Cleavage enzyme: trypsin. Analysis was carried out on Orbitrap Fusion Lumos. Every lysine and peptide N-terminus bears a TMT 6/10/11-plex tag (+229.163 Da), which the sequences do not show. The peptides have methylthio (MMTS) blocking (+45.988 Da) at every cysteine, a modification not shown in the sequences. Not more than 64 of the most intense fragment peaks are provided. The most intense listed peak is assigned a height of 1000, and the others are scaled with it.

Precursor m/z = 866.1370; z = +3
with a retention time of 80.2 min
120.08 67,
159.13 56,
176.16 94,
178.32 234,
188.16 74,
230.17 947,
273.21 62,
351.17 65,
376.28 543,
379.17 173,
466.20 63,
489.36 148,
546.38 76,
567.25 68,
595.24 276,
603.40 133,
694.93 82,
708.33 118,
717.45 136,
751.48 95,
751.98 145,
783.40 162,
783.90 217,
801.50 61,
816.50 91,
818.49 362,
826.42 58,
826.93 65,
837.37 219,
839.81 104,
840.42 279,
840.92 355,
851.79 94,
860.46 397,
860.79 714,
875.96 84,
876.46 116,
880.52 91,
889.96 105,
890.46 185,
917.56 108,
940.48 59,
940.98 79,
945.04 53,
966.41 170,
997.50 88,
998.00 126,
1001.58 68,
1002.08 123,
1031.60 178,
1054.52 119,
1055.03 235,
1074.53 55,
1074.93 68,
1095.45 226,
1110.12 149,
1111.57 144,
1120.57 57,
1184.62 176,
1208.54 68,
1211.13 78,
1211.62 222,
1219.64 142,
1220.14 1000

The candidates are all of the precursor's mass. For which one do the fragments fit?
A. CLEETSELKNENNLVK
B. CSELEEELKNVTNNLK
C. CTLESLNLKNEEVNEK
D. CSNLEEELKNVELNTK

Choice B, CSELEEELKNVTNNLK. Totals of matched b and y ions: 4 for A, 26 for B, 2 for C and 3 for D.

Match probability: 99%
Explained peaks:
* 230.17 = whole tag
* 351.17 = a1
* 376.28 = y1
* 379.17 = b1
* 466.20 = b2
* 489.36 = y2
* 567.25 = a3
* 595.24 = b3
* 603.40 = y3
* 694.93 = y8++
* 708.33 = b4
* 717.45 = y4
* 751.48 = y9++
* 751.98 = y9++ iso1
* 783.40 = b9++
* 783.90 = b9++ iso1
* 818.49 = y5
* 837.37 = b5
* 840.42 = b10++
* 840.92 = b10++ iso1
* 860.46 = parent-NH3+++
* 860.79 = parent-NH3+++ iso1
* 880.52 = y11++
* 889.96 = b11++
* 890.46 = b11++ iso1
* 917.56 = y6
* 940.48 = b12++
* 940.98 = b12++ iso1
* 945.04 = y12++
* 966.41 = b6
* 997.50 = b13++
* 998.00 = b13++ iso1
* 1001.58 = y13++
* 1002.08 = y13++ iso1
* 1031.60 = y7
* 1054.52 = b14++
* 1055.03 = b14++ iso1
* 1095.45 = b7
* 1208.54 = b8